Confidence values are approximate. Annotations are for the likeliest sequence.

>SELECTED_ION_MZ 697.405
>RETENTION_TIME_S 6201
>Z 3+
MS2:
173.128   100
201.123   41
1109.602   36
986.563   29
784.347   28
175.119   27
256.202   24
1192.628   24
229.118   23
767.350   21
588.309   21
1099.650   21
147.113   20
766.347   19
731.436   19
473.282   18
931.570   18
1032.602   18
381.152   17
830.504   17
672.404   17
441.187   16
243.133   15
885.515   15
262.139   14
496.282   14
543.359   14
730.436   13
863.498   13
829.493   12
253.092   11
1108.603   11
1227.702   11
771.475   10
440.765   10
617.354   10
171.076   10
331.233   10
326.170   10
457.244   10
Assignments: y1 +R = 175.12, y5 = 543.36, y6 +E = 672.40, y7 +V = 771.48, y8 +N = 885.52, y9 +T = 986.56, y10 +I = 1099.65, y11 +Q = 1227.70, b7 = 863.50, b8²⁺ +Q = 496.28, internal-QITN = 457.24
Call: KLEEIIHQITNVEALIAR
Conf.: high, 90%
PTMs: none; Elemental formula: C93H160N26O28; Monoisotopic mass: 2089.1895 Da; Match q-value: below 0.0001; Source protein: Rab3 GTPase-activating protein catalytic subunit (RAB3GAP1, Q15042); Position in protein: 828-845; Stretches of unproven order: K1-H7, A14-A17

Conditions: Organism: Homo sapiens. Recorded for this sample: strain: SW1710; material: cultured cells; genotype: HDAC5 overexpression (lentiviral); health: urothelial carcinoma; medium: DMEM GlutaMAX with 10% fetal calf serum. The proteins had been digested by trypsin. Measured on Q Exactive (HCD).